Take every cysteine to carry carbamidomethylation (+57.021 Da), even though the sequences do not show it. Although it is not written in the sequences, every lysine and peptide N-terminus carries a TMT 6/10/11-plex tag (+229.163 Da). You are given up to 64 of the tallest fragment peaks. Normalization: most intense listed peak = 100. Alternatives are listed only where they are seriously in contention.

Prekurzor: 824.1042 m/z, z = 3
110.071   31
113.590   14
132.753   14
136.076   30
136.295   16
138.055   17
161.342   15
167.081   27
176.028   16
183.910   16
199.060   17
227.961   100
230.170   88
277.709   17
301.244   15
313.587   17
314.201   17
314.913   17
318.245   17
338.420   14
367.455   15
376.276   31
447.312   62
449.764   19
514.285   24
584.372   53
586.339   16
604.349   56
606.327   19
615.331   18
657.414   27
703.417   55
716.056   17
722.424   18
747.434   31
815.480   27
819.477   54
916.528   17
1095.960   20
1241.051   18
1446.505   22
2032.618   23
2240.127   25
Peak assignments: {"y1": 376.276, "y2": 447.312, "y3": 584.372, "y4": 747.434, "b4": 657.414, "b6": 815.480, "b7": 916.528, "a1": 301.244, "imm. H": 110.071, "imm. Y": 136.076, "tag ion": 230.170}
Matches: {"VTNLSATETTAYQNYHAK": 0.90}
Elemental formula: C103[13C]8H174N26[15N]2O35 | Calculated monoisotopic mass: 2469.2905 Da | Matched intensity: 35% | Bonds covered: 7 of 17 | Precursor neutral mass: 2469.291 Da | Residues the ladder does not order: V1-L4, S5-A6, E8-N14

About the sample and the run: The sample was taken from Drosophila melanogaster. Sample conditions: material: embryos; time: 18-24 h after egg laying; extract: anti-HA immunoprecipitation; mixed conditions: BRWD3-HA IP and Oregon-R control IP, 3 replicates each. Proteolysis was carried out with trypsin. Fragment spectra were generated by HCD and measured on Orbitrap Fusion.